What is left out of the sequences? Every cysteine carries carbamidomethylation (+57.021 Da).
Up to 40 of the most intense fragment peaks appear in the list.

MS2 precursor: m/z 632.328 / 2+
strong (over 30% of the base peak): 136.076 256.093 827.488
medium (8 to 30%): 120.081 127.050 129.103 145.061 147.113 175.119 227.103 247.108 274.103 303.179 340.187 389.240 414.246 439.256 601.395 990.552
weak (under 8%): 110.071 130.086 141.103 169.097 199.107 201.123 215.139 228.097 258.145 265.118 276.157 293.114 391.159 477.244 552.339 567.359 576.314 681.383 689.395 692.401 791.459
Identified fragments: 147.113 [y1] | 276.157 [y2] | 389.240 [y3] | 601.395 [y5] | 827.488 [y7] | 414.246 [y7++] | 990.552 [y8] | 145.061 [b2] | 274.103 [b3] | 129.103 [y1-H2O] | 130.086 [y1-NH3] | 258.145 [y2-H2O] | 127.050 [b2-H2O] | 256.093 [b3-H2O] | 199.107 [internal PE-CO] | 227.103 [internal PE] | 265.118 [internal EY-CO] | 293.114 [internal EY] | 340.187 [internal PEL] | 439.256 [internal PELV] | 552.339 [internal PELVL] | 681.383 [internal PELVLE] | 136.076 [imm. Y]
First choice: GSEYPELVLEK
ID confidence: secure, 99%
Monoisotopic mass: 1262.6394 Da | Explained intensity: 81% | Protein: Protocadherin alpha-C1 (PCDHAC1, Q9H158) | Location: 179-189 | Measured neutral mass: 1262.641 Da

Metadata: Sample species: Homo sapiens. Acquired with HCD fragmentation.